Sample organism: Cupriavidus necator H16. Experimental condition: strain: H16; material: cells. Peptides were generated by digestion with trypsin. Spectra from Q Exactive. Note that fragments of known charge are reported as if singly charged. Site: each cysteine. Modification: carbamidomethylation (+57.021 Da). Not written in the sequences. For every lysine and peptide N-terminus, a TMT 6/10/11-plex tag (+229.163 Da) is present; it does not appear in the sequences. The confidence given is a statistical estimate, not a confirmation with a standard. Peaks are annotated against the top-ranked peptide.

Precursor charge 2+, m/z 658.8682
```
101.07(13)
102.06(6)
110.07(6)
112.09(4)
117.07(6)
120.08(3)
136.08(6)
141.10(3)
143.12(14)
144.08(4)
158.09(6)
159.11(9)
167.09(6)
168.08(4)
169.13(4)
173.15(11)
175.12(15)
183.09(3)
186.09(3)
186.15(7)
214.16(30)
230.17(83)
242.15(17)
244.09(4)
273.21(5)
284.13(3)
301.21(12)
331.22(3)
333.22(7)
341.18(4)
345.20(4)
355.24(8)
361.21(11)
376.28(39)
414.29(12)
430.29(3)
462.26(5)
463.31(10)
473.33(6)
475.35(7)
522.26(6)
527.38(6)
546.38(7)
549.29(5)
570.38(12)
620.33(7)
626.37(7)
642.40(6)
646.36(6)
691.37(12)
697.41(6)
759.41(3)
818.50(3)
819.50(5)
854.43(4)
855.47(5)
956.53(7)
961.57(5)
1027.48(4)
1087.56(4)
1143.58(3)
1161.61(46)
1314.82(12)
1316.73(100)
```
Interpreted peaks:
ion	m/z
precursor	1316.73
intact tag	230.17
y1	376.28
b5	691.37
b1	361.21
y2	463.31
b4	620.33
y3	626.37
y7	956.53
a1	333.22
immonium Y	136.08
y4	697.41
b2	462.26
b3	549.29
y6	855.47
b6	854.43
First choice: MTSAAYSK (near certain, 99%)
Modifications: only the fixed ones
Intensity explained: 46%
Species: Cupriavidus necator
Measured neutral mass: 1315.722 Da
Order not shown by the fragments: none